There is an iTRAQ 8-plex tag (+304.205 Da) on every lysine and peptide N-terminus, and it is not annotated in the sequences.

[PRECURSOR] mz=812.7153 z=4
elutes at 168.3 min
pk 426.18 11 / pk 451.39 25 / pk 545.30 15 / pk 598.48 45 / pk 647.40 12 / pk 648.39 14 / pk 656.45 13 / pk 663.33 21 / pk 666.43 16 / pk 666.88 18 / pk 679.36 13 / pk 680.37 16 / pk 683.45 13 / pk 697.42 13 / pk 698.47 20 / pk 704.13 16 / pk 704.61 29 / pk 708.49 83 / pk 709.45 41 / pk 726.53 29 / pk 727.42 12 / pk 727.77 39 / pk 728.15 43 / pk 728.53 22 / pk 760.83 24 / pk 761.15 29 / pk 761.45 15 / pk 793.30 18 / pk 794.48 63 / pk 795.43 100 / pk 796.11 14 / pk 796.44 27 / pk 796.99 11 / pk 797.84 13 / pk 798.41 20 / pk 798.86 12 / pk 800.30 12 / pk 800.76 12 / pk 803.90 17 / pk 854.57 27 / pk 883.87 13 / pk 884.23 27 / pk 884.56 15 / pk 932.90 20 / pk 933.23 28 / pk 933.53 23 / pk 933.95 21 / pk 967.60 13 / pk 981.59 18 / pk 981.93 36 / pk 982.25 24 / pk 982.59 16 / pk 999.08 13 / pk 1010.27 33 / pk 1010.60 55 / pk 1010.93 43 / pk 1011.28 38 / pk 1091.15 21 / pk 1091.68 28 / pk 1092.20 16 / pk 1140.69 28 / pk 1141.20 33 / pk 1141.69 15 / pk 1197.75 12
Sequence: AIEALKEFNEDGALAVLQQFK via the M+1 peak
Estimated confidence: more likely than not
Other possibilities: AIEALKEFN[Deamidated]EDGALAVLQQFK (less likely)
Measured neutral mass: 3246.832 Da (M+1 peak)
Peak annotations (top candidate):
ion	m/z
y1	451.39
y2	598.48
y3	726.53
y4	854.57
y5	967.60
b13^2	999.08
b15^2	1091.15
b16^2	1140.69
y3-H2O	708.49
y3-H2O iso1	709.45
y3 iso1	727.42

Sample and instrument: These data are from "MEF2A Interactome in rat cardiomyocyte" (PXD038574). Taxonomy: Rattus norvegicus. Experimental condition: strain: Sprague Dawley; material: primary neonatal cardiomyocytes; treatment: anti-Flag immunoprecipitation; medium: DMEM/F12 with 10% fetal bovine serum; mixed conditions: 3 Flag-MEF2A transfected and 3 non-transfected control IPs. The peptides come from proteins digested with trypsin. Peptides were fragmented with CID and the spectra were recorded on Orbitrap Fusion. Fragment m/z values are accurate only to about 0.5.